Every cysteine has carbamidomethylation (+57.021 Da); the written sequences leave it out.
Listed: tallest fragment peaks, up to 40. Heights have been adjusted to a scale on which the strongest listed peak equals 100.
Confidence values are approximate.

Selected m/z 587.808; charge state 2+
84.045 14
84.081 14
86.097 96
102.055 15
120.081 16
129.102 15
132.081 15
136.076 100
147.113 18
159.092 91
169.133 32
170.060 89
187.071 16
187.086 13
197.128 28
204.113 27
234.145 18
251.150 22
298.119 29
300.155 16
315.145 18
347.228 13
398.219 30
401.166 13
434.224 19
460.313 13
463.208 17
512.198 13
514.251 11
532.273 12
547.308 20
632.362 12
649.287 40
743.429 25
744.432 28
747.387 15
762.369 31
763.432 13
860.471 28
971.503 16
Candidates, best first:
1. WQLDGDLLSK [99%]
Mods: none
Calculated mass: 1173.6030 Da
Intensity explained: 39%
Bond coverage: 7 of 9
Peak annotations: 147.113: y1, 234.145: y2, 347.228: y3, 460.313: y4, 632.362: y6, 747.387: y7, 860.471: y8, 315.145: b2, 129.102: y1-H2O, 971.503: y9-NH3, 298.119: b2-NH3, 401.166: internal-LDGD, 84.045: immonium Q-NH3, 84.081: immonium K-NH3, 86.097: immonium L/I, 159.092: immonium W
Further peaks fit a co-eluting peptide: IHFPLATYAPVISAEK, 3+, precursor 586.33. Ions: 251.150: b2, 398.219: b3, 434.224: y4, 547.308: y5, 743.429: y7

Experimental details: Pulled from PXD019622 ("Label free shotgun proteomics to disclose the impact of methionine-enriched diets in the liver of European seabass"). Organism of origin: Dicentrarchus labrax. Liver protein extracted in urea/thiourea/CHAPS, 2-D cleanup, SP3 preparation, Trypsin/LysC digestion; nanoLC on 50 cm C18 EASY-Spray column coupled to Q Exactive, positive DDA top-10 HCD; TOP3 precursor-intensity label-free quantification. The proteins underwent trypsin digestion. Instrument of acquisition: Q Exactive.